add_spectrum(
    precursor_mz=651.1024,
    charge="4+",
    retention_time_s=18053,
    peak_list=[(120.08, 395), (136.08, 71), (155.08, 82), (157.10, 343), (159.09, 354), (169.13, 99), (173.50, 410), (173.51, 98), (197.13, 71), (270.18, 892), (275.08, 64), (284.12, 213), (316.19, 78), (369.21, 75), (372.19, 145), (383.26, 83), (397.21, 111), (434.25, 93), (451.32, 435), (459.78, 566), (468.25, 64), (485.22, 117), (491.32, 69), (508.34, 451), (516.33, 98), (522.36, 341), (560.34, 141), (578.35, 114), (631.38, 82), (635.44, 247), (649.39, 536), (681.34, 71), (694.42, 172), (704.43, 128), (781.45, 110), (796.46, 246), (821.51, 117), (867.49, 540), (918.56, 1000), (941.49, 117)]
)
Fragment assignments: 120.08: immonium F | 159.09: immonium W | 451.32: y_1+ | 485.22: internal PIC[Carbamidomethyl]N | 491.32: b_2+ | 508.34: y_2+ | 560.34: b_3-H2O+ | 578.35: b_3+ | 631.38: b_4-H2O+ | 649.39: b_4+ | 681.34: internal PIC[Carbamidomethyl]NPV | 694.42: y_3+ | 781.45: y_4+ | 796.46: b_5+ | 867.49: b_6+ | 941.49: y_5+
Best candidate: [TMTpro]-SVSAFAPIC[Carbamidomethyl]NPVLC[Carbamidomethyl]SWGK[TMTpro] 99%
Molecular formula: C105[13C]14H187N25[15N]4O31S2
Precursor mass error: +2.5 ppm
Bonds covered: 10 of 17
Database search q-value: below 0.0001
Residues whose order the peaks leave open: S1-V2, P7-L13

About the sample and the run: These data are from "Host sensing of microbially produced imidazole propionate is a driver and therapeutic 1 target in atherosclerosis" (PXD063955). Sample: Mus musculus. Enzyme: trypsin. Data were collected with HCD fragmentation on Orbitrap Fusion.